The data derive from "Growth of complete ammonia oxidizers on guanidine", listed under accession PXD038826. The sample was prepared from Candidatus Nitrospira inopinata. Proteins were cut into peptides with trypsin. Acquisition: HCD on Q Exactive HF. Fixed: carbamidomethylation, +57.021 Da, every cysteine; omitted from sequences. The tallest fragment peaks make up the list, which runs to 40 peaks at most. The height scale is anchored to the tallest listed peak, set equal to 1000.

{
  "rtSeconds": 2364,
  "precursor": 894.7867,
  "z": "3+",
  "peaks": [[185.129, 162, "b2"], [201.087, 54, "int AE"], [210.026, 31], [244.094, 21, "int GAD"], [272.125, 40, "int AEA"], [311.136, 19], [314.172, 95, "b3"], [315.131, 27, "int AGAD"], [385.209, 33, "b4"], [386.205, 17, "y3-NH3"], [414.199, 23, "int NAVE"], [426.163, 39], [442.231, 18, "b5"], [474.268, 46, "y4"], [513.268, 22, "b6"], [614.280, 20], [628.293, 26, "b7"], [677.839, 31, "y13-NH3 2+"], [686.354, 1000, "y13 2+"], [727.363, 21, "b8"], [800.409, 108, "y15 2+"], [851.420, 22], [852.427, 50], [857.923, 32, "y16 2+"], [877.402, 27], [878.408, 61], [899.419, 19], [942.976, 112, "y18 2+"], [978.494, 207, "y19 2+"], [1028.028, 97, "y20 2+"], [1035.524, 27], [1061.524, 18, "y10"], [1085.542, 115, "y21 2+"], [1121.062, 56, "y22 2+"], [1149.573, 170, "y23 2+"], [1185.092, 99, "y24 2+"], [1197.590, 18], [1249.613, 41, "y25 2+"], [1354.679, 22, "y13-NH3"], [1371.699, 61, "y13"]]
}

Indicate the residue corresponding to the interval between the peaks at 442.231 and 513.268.
The difference is 71.037, which corresponds to alanine (A), residue mass 71.037.

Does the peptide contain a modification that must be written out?
Nope.

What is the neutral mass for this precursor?
Neutral mass = 3 × (m/z − 1.00728) = 2681.338 Da.

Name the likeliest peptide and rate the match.
LAEAGADVAVADLDPGRSGETVNAVER (almost certain, 99%)

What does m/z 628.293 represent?
m/z 628.293 = b7; the first 7 residues (LAEAGAD), charge 1+.

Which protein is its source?
3-oxoacyl-[acyl-carrier-protein] reductase (fabG, A0A0S4KU73), residues 27 to 53.

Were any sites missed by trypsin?
n = 1; after R17.